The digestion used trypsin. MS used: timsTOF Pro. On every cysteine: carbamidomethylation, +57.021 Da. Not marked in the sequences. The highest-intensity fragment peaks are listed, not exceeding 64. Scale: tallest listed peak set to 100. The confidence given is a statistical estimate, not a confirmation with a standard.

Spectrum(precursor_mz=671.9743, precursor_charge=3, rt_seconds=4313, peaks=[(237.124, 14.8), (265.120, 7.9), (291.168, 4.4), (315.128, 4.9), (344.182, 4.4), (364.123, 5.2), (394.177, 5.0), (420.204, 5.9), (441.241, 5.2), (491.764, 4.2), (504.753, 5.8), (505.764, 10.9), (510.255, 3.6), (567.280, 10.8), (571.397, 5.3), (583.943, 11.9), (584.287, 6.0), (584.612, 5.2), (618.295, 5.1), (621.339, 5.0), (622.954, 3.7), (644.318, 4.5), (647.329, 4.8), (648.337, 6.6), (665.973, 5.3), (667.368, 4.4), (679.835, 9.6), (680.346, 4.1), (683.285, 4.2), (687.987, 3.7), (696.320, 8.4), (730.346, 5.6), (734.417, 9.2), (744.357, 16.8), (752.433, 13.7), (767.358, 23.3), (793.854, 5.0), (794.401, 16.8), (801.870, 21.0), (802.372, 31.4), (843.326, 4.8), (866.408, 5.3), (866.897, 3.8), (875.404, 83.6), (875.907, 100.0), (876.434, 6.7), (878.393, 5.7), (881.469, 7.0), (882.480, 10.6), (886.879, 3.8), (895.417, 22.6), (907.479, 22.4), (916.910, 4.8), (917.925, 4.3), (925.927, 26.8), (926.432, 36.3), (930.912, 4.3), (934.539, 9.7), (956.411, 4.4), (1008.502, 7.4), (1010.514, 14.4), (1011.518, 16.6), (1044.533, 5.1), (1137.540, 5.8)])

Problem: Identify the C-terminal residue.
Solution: Arginine [R].

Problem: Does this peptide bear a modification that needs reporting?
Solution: No modification to report.

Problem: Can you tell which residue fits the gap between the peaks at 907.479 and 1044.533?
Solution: Difference 137.054, in line with histidine (H) (residue mass 137.059).

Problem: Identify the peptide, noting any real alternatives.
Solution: YTFDEAQDHIFNLMNR, 0.99

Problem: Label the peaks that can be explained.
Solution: 875.907 y14^2 M+1, 875.404 y14^2, 926.432 y15^2 M+1, 802.372 y13^2 M+1, 925.927 y15^2, 907.479 y7, 801.870 y13^2, 744.357 y12^2, 794.401 y6, 237.124 a2, 583.943 y14^3, 679.835 y11^2, 265.120 b2, 420.204 y3, 665.973 p-18^3, 1044.533 y8, 394.177 b3-18, 315.128 AQD internal, 647.329 y5, 644.318 y10^2, 866.897 y14-17^2